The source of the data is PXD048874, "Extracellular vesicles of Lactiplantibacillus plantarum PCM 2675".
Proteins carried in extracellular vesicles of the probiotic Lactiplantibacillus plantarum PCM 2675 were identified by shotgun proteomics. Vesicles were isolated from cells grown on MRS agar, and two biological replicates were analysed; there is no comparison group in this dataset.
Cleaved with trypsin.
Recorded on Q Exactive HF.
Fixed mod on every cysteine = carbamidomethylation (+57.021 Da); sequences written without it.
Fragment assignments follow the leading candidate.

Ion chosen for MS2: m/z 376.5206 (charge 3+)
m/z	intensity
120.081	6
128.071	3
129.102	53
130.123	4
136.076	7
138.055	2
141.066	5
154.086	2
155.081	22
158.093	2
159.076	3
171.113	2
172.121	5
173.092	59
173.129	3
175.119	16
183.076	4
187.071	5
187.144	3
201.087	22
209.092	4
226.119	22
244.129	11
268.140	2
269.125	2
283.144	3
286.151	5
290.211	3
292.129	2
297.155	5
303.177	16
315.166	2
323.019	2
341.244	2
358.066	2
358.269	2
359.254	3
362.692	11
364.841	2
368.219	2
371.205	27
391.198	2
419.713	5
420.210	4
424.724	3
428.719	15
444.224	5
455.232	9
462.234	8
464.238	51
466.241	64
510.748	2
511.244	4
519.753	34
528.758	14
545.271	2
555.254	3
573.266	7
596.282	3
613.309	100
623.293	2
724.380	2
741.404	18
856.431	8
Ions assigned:
- y1 +R, 175.12
- y2 +Q, 303.18
- y3 +Y, 466.24
- y4 +F, 613.31
- y5 +K, 741.40
- y5++, 371.21
- y6 +D, 856.43
- y6++, 428.72
- y7++ +A, 464.24
- y8++ +E, 528.76
- b2 +AE, 201.09
- y1-NH3, 158.09
- y2-NH3, 286.15
- y4-NH3, 596.28
- y5-NH3, 724.38
- y5-NH3++, 362.69
- y6-H2O++, 419.71
- y6-NH3++, 420.21
- y7-H2O++, 455.23
- y8-H2O++, 519.75
- b2-H2O, 183.08
- a2, 173.09
- a3, 244.13
- int(AD-CO), 159.08
- int(AD), 187.07
- int(YQ), 292.13
- int(ADK), 315.17
- int(DKF), 391.20
- int(ADKF), 462.23
- Imm-F, 120.08
- Imm-Y, 136.08
Best candidate: AEADKFYQR (firm)
Formula: C50H74N14O16; Calculated monoisotopic mass: 1126.5407 Da; Bonds covered: 8 of 8; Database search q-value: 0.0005; Observed mass: 1126.540 Da; Stretches of unproven order: none